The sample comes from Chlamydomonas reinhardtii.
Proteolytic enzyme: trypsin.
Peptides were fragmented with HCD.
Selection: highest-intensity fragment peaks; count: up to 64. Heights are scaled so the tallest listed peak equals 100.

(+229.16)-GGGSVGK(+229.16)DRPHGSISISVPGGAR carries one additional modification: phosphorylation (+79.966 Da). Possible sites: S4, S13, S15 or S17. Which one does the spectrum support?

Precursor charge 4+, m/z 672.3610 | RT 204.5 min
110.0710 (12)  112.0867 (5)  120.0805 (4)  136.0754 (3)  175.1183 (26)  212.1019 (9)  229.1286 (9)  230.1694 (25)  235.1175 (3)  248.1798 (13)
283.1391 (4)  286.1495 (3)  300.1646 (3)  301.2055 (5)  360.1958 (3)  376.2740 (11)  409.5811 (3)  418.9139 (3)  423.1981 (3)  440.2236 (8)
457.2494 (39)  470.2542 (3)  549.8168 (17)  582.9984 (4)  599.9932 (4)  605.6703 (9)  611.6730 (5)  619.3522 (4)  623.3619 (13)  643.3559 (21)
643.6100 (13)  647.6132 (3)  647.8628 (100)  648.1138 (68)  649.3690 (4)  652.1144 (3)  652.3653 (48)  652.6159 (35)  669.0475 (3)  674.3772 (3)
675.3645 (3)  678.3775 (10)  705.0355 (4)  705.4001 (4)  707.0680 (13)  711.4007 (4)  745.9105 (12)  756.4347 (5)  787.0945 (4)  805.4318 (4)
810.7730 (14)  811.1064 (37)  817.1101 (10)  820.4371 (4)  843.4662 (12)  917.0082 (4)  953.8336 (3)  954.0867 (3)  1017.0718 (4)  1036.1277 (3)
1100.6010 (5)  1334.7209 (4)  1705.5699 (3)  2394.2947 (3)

Agreement with y19+++ at 707.0680, y15++ at 745.9105 and y12 at 1100.6010 is found for S4 but not for S13. For y19+++ at 707.0680, y15++ at 745.9105 and y9 at 843.4662, S4 gives a match and placement on S15 gives none. On the basis of y7 at 643.3559, y19+++ at 707.0680 and y15++ at 745.9105, the site that fits is S4, not S17. With the modification at S4, the peptide reads (+229.16)-GGGS(+79.97)VGK(+229.16)DRPHGSISISVPGGAR.

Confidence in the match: 0.99
Assigned peaks:
- y1, 175.1183
- y4, 360.1958
- y5, 457.2494
- y5++, 229.1286
- y7, 643.3559
- y8, 756.4347
- y9, 843.4662
- y12, 1100.6010
- y14, 1334.7209
- y15++, 745.9105
- y19+++, 707.0680
- y3-NH3, 286.1495
- y5-NH3, 440.2236
- b4-H3PO4, 470.2542
- b8-H3PO4++, 549.8168
- b15-H3PO4++, 917.0082
- b17-H3PO4++, 1017.0718
- precursor-H3PO4++++, 647.8628
- internal PGG, 212.1019
- internal PH, 235.1175
- internal PGGA, 283.1391
- Imm-H, 110.0710
- Imm-R-NH3, 112.0867
- cleaved tag, 230.1694
- precursor-H3PO4++++ isotope, 648.1138